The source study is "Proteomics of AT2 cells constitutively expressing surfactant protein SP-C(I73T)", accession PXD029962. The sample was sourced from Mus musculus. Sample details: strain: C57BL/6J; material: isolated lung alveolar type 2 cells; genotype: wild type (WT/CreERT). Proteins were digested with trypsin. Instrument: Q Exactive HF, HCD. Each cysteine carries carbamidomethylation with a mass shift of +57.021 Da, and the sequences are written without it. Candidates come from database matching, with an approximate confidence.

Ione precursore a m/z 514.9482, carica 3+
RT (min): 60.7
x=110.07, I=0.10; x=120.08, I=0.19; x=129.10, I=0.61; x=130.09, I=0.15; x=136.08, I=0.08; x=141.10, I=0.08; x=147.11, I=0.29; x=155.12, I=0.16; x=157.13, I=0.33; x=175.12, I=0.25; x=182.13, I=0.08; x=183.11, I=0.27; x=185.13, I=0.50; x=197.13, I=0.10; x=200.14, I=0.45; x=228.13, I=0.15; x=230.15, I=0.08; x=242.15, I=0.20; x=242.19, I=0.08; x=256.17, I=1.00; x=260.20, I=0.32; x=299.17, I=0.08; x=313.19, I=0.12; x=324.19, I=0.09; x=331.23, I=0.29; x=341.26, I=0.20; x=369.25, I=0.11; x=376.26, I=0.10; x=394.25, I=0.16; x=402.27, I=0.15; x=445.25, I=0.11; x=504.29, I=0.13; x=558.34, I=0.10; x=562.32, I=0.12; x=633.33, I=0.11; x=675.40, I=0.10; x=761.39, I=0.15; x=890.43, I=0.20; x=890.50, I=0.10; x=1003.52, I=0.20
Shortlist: {"NLALQLEQESNKR": "99%"}
Mods: none
Precursor mass error: +4.3 ppm
Matched intensity: 25%
Bonds covered: 8 of 12
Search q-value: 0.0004
From protein: Rho-associated protein kinase 1 (Rock1, P70335)
Residues: 771-783
Species: Mus musculus
Observed mass: 1541.823 Da
Order taken from the database: N1-L2, L4-Q5, S10-K12
Interpreted peaks: 175.12 = y_1, 200.14 = a_2, 228.13 = b_2, 299.17 = b_3, 313.19 = internal ALQ, 394.25 = b_4-18, 504.29 = y_4, 633.33 = y_5, 761.39 = y_6, 890.43 = y_7, 1003.52 = y_8